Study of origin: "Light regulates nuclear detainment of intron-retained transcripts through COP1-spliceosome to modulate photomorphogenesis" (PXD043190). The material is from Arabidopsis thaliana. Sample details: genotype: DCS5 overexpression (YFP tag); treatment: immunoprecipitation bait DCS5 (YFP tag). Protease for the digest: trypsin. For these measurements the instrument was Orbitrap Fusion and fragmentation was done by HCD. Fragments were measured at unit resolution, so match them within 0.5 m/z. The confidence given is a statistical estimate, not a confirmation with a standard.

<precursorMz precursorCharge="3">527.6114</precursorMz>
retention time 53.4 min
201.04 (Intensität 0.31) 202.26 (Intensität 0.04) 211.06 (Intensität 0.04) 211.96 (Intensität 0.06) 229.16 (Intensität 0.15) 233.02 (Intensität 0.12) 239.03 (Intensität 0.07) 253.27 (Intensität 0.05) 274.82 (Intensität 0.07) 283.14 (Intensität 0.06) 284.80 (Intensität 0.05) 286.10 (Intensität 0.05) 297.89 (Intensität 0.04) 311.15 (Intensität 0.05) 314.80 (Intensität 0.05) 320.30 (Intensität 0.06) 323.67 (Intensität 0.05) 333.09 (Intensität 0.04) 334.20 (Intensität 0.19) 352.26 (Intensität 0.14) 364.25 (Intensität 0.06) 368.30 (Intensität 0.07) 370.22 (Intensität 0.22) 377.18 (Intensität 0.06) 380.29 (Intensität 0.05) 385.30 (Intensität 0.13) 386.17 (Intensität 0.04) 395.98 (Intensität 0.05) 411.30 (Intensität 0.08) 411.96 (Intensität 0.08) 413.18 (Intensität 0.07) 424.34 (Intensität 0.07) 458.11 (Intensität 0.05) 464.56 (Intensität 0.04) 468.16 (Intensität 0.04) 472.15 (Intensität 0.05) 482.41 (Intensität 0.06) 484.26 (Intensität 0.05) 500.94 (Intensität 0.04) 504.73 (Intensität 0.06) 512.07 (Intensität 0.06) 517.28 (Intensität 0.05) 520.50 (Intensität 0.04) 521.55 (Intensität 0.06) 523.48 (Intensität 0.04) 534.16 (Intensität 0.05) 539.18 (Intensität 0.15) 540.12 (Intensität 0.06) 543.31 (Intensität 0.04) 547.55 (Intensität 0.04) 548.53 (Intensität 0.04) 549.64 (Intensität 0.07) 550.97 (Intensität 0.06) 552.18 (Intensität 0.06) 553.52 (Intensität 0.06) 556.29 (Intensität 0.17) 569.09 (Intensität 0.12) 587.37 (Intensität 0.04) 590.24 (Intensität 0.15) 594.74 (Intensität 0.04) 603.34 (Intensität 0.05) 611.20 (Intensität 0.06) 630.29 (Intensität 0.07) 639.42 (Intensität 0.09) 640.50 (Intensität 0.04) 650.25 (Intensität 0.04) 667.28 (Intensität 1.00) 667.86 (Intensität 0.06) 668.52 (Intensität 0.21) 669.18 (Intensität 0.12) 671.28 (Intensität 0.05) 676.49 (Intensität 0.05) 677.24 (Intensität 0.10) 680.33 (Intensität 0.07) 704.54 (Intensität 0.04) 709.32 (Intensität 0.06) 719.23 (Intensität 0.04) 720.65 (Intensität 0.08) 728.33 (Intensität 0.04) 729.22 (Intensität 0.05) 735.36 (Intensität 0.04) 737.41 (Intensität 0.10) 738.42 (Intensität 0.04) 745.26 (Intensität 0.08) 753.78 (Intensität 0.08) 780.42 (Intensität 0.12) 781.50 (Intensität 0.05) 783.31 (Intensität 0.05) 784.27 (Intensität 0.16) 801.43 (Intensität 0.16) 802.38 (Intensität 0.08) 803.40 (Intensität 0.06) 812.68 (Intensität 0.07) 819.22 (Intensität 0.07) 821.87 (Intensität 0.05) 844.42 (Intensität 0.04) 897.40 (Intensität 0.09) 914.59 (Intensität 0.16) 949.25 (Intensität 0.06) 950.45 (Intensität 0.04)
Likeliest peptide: DLRPGQLGNM(+15.99)LHTL (0.99)
Chemical formula: C67H113N21O21S | Precursor error: -1.1 ppm | Intensity explained: 41% | Bonds covered: 9 of 13 | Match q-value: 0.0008 | Neutral mass: 1579.812 Da | Cleavage: one end was not made by the enzyme
Identified fragments: 233.02 [y2]; 370.22 [y3]; 630.29 [y5]; 801.43 [y7]; 914.59 [y8]; 677.24 [y12++]; 229.16 [b2]; 385.30 [b3]; 482.41 [b4]; 539.18 [b5]; 667.28 [b6]; 334.20 [b6++]; 780.42 [b7]; 352.26 [y3-H2O]; 201.04 [a2]; 639.42 [a6]; 386.17 [b3 isotope]; 540.12 [b5 isotope]; 781.50 [b7 isotope]; 802.38 [y7 isotope]